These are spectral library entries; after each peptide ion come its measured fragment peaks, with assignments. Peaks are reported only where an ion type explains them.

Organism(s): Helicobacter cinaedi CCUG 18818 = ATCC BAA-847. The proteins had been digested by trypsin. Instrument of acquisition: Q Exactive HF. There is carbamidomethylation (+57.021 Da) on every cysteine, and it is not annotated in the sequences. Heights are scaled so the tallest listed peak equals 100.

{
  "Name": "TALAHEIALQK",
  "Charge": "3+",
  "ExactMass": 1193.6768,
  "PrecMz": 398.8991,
  "mass": [145.097, 129.102, 147.113, 110.072, 130.086, 419.742, 258.143, 701.418, 101.071, 173.092, 572.376, 455.261, 459.292, 322.188, 275.171, 338.144, 511.802, 388.256, 547.321, 411.230, 380.193, 909.510, 102.055, 314.171, 683.403],
  "height": [100, 98, 87, 71, 62, 45, 30, 29, 27, 27, 21, 18, 17, 14, 12, 10, 10, 10, 8, 7, 7, 6, 6, 6, 5],
  "ion": ["a2", "y1-H2O", "y1", "immonium H", "y1-NH3", "y7^2", "y2-NH3", "y6", "immonium Q", "b2", "y5", "y8^2", "y4", "int LAH", "y2", "int AHE", "y9^2", "y3", "y10^2", "y7-NH3^2", "int HEI", "y8", "immonium E", "int EIA", "y6-H2O"]
}
Probability correct: 99%